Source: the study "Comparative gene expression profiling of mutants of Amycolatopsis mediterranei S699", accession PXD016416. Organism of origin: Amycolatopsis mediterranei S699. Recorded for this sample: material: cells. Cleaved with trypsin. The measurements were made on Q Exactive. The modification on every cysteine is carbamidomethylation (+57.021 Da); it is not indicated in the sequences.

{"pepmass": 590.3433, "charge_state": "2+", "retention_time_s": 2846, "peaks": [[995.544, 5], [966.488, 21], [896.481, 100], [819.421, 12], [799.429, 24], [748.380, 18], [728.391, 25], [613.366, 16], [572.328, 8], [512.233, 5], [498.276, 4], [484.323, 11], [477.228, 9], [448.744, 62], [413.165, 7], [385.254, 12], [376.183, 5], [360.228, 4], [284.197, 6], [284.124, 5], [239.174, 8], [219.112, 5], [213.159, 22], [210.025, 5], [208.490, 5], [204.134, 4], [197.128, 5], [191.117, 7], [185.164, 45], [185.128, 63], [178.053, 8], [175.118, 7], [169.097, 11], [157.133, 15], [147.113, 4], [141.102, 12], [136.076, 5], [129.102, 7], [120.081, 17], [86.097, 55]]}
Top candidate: LAVPADEVPLR [near certain]
Mods: none
Elemental formula: C53H90N14O16
Calculated monoisotopic mass: 1178.6659 Da
Bond coverage: 8 of 10
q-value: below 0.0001
Protein match: Cytochrome P450 (RAM_03150, A0A9R0NR61)
Protein's organism: Amycolatopsis mediterranei
Measured neutral mass: 1178.672 Da
Fragment annotation:
896.48: y8
185.13: b2
448.74: y8++
86.10: immonium L/I
728.39: y6
799.43: y7
613.37: y5
157.13: a2
141.10: internal PA-CO
385.25: y3
484.32: y4
169.10: internal PA
175.12: y1
413.17: internal PADE
284.20: b3
284.12: internal PAD
995.54: y9
197.13: internal VP
512.23: internal PADEV
498.28: y9++
Probable co-eluting peptide: IVFAGTLTGDGK, 2+, precursor 589.82. Ions: y1 147.11, y2 204.13, b2 213.16, b3 360.23, y4 376.18, y5 477.23, y8 748.38, y9 819.42, y10 966.49